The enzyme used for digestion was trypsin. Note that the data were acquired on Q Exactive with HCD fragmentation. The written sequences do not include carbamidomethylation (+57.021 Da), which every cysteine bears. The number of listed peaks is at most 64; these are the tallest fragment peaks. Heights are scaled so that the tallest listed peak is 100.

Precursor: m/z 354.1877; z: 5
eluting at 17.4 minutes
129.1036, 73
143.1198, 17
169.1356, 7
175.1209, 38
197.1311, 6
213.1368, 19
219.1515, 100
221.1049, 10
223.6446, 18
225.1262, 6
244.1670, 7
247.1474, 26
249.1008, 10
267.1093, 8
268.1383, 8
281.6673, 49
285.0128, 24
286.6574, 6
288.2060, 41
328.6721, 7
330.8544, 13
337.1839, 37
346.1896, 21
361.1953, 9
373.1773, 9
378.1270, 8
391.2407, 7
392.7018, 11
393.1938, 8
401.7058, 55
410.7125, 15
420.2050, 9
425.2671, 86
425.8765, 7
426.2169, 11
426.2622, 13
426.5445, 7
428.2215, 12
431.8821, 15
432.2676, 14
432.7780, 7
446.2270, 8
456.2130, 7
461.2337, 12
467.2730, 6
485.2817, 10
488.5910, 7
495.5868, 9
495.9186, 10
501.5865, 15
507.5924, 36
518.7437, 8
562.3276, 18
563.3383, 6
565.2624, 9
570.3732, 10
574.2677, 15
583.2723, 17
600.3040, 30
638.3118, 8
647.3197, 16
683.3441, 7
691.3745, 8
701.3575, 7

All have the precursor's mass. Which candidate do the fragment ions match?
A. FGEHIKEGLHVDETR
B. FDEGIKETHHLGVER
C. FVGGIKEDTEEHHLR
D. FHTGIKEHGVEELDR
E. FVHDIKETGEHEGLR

Option C. Matched b and y ions: 1 for A, 1 for B, 15 for C, 2 for D and 6 for E.

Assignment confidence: 0.99
Fragment annotation:
mz,ion
175.1209,y1
288.2060,y2
425.2671,y3
213.1368,y3^2+
562.3276,y4
281.6673,y4^2+
691.3745,y5
346.1896,y5^2+
410.7125,y6^2+
461.2337,y7^2+
583.2723,y9^2+
647.3197,y10^2+
431.8821,y10^3+
507.5924,y13^3+
247.1474,b2
361.1953,b4
337.1839,y5-H2O^2+
401.7058,y6-H2O^2+
574.2677,y9-H2O^2+
638.3118,y10-H2O^2+
219.1515,a2
249.1008,internal EH-H2O
267.1093,internal EH
373.1773,internal KED